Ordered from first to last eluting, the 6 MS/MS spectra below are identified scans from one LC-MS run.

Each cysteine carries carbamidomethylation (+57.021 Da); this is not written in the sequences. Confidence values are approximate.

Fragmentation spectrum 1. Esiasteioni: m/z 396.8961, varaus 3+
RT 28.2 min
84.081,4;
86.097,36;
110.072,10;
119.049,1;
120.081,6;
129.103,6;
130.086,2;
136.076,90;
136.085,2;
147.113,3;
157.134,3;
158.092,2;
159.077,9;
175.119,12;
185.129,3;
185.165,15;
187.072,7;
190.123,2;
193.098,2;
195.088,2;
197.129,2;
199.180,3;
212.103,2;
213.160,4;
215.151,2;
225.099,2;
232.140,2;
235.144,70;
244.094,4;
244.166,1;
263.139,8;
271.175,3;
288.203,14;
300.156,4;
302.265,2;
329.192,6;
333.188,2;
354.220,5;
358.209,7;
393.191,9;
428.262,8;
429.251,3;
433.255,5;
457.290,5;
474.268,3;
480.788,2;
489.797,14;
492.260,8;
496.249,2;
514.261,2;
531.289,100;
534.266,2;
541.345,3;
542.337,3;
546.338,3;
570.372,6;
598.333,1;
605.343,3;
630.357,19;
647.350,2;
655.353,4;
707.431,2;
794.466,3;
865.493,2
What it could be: {"KQNYIIAPNK": "95%"}
Molecular formula: C54H89N15O15 | Share of listed intensity explained: 28% | Cleavages seen: 5 of 9 | Observed mass: 1187.666 Da | Stretches of unproven order: K1-Y4, P8-N9
Annotated peaks:
y1: 147.113
y3: 358.209
y4: 429.251
y5: 542.337
b4: 534.266
b5: 647.350
y1-H2O: 129.103
y1-NH3: 130.086
immonium K-NH3: 84.081
immonium L/I: 86.097
immonium Y: 136.076
Another precursor seems to contribute: VILASHLGRPK, charge 3, m/z 397.58; its peaks: b2 213.160, y2 244.166, y4 457.290, y5 570.372, y6 707.431, y7 794.466

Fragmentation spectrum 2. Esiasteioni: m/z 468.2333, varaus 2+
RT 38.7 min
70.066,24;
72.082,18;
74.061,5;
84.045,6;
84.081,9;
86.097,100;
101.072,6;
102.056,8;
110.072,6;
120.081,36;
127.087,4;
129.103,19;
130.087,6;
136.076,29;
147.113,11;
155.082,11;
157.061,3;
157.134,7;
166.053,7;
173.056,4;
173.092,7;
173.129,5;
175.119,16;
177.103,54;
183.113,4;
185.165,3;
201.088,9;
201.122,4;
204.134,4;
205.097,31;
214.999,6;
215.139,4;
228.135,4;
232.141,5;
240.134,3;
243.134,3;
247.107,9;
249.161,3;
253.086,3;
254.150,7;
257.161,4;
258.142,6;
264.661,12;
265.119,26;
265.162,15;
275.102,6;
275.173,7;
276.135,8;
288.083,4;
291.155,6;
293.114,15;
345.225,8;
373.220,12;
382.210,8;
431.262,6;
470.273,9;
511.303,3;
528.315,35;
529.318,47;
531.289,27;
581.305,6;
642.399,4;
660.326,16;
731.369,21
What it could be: {"GFAEGELGR": "99%"}
Molecular formula: C40H62N12O14 | Share of listed intensity explained: 41% | Cleavages seen: 6 of 8 | Observed mass: 934.452 Da | Stretches of unproven order: G1-F2, G5-E6
Annotated peaks:
y1: 175.119
y2: 232.141
y3: 345.225
y5: 531.289
y6: 660.326
y7: 731.369
b2: 205.097
b3: 276.135
a2: 177.103
immonium E-H2O: 84.045
immonium L/I: 86.097
immonium E: 102.056
immonium F: 120.081

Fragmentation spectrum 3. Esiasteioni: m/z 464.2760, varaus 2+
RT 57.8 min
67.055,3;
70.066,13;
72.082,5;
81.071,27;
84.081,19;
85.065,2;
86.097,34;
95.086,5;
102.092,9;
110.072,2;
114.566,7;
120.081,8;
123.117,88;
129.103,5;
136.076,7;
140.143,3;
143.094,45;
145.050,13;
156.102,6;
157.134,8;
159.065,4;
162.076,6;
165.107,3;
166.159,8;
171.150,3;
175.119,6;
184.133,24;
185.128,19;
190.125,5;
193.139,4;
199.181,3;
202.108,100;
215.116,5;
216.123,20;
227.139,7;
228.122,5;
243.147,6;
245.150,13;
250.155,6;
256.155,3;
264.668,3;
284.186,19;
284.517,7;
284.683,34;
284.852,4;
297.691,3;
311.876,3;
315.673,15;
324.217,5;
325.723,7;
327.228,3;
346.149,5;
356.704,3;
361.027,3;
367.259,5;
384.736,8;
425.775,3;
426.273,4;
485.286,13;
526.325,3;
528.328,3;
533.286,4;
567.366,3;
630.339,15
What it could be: {"LALPGMVAR": "98%"}
Molecular formula: C41H74N12O10S | Share of listed intensity explained: 16% | Cleavages seen: 4 of 8 | Observed mass: 926.537 Da | Stretches of unproven order: L1-A2, G5-A8
Annotated peaks:
y1: 175.119
y5: 533.286
y6: 630.339
y6++: 315.673
b2: 185.128
a2: 157.134
immonium P: 70.066
immonium V: 72.082
immonium L/I: 86.097

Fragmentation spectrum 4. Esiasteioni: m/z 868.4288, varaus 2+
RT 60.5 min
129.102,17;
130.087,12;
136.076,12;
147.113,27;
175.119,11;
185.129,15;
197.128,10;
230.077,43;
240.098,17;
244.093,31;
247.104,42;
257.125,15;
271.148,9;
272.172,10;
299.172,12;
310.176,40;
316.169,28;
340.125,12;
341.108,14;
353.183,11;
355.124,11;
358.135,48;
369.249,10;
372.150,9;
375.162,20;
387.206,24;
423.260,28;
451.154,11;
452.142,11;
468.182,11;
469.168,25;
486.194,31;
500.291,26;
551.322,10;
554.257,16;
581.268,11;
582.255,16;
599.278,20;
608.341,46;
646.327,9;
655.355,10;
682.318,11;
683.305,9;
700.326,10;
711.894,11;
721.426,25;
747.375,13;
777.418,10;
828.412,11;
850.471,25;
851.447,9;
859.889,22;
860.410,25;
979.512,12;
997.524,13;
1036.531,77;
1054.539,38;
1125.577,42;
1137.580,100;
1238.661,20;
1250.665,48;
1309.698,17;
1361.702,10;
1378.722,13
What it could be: {"GGDQQLTGEELGQLYK": "99%"}
Molecular formula: C74H118N20O28 | Share of listed intensity explained: 61% | Cleavages seen: 13 of 15 | Observed mass: 1734.843 Da | Stretches of unproven order: G1-D3
Annotated peaks:
y1: 147.113
y2: 310.176
y3: 423.260
y4: 551.322
y5: 608.341
y6: 721.426
y7: 850.471
y8: 979.512
y9: 1036.531
y10: 1137.580
y11: 1250.665
y12: 1378.722
b3: 230.077
b4: 358.135
b5: 486.194
b6: 599.278
b7: 700.326
y1-H2O: 129.102
y1-NH3: 130.087
y12-NH3: 1361.702
b4-H2O: 340.125
b4-NH3: 341.108
b5-H2O: 468.182
b5-NH3: 469.168
b6-H2O: 581.268
b6-NH3: 582.255
b7-H2O: 682.318
b7-NH3: 683.305
DQ internal: 244.093
QQ internal: 257.125
LGQ internal: 299.172
DQQ internal: 372.150
immonium Y: 136.076

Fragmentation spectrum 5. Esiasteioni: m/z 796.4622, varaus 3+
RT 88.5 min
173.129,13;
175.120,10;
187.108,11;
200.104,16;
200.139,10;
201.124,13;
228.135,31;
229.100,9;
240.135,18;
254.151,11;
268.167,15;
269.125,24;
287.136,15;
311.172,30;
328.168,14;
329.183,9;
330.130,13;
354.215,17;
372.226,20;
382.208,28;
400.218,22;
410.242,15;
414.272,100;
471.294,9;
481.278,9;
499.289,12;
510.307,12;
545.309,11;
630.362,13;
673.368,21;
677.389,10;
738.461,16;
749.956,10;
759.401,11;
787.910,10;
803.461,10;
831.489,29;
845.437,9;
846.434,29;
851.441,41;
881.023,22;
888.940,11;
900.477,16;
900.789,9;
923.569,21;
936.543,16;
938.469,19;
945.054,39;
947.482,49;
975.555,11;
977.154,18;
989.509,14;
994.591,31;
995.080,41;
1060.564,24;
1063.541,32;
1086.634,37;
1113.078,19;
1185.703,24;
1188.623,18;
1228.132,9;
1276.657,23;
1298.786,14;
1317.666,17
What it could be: {"AGASLVQVYSLLVYKGPGAVPGIK": "99%"}
Molecular formula: C112H183N27O30 | Share of listed intensity explained: 46% | Cleavages seen: 13 of 23 | Observed mass: 2386.365 Da | Stretches of unproven order: A1-A3, S10-L11, K15-G16, P17-V20, P21-K24
Annotated peaks:
y4: 414.272
y8: 738.461
y10: 923.569
y11: 1086.634
y12: 1185.703
y13: 1298.786
y15++: 749.956
y16++: 831.489
y17++: 881.023
y18++: 945.054
y19++: 994.591
b3: 200.104
b4: 287.136
b5: 400.218
b6: 499.289
y18-NH3++: 936.543
b4-H2O: 269.125
b5-H2O: 382.208
b6-H2O: 481.278
a5: 372.226
a6: 471.294
GAV internal: 228.135
VPG internal: 254.151
AVP internal: 268.167
GASL internal: 329.183
Another precursor seems to contribute: ASVDDFPMVVHLVSDEKEQLTSEALEAAR, charge 4, m/z 797.39; its peaks: y1 175.120, y6 630.362, y7 759.401, y8 846.434, y9 947.482, y10 1060.564, y11 1188.623, y12 1317.666

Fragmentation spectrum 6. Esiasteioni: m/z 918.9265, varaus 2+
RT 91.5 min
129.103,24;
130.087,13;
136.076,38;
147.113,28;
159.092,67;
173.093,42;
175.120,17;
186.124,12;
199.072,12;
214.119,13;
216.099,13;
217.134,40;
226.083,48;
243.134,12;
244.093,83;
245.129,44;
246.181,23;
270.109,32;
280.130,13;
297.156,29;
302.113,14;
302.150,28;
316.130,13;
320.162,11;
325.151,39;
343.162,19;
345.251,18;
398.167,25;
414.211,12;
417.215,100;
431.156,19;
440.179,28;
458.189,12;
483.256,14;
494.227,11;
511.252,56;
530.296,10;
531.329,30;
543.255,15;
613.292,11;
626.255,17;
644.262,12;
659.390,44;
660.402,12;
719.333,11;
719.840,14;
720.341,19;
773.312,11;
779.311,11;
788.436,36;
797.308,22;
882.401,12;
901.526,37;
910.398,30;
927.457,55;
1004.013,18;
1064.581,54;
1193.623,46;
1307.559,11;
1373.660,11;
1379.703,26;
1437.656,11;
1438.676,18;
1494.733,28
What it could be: {"TGVSCEYIPGDQLPFGP": "90%"}
Molecular formula: C82H121N19O27S | Share of listed intensity explained: 29% | Cleavages seen: 6 of 16 | Observed mass: 1835.838 Da | Stretches of unproven order: T1-Y7, P9-Q12, G16-P17
Annotated peaks:
y2: 173.093
y3: 320.162
y4: 417.215
y5: 530.296
y9: 927.457
b7: 797.308
b8: 910.398
b12: 1307.559
y3-H2O: 302.150
b7-H2O: 779.311
a8: 882.401
PGD internal: 270.109
PGDQ internal: 398.167
PGDQL internal: 511.252
immonium Y: 136.076
Another precursor seems to contribute: ENVDWEYLEGAWVVK, charge 2, m/z 918.94; its peaks: y1 147.113, b2 244.093, y2 246.181, b3 343.162, y3 345.251, b4 458.189, y4 531.329, y6 659.390, b6 773.312, y7 788.436, y9 1064.581, y10 1193.623, y11 1379.703, y12 1494.733

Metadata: The biological source of the sample is Ectocarpus siliculosus. Conditions of this sample: strain: Ec32; material: histones from isolated nuclei; extract: acid-extracted histones, SDS-PAGE gel band, protease digest. The peptides come from proteins digested with trypsin. Peptides were fragmented with HCD and the spectra were recorded on Q Exactive HF-X.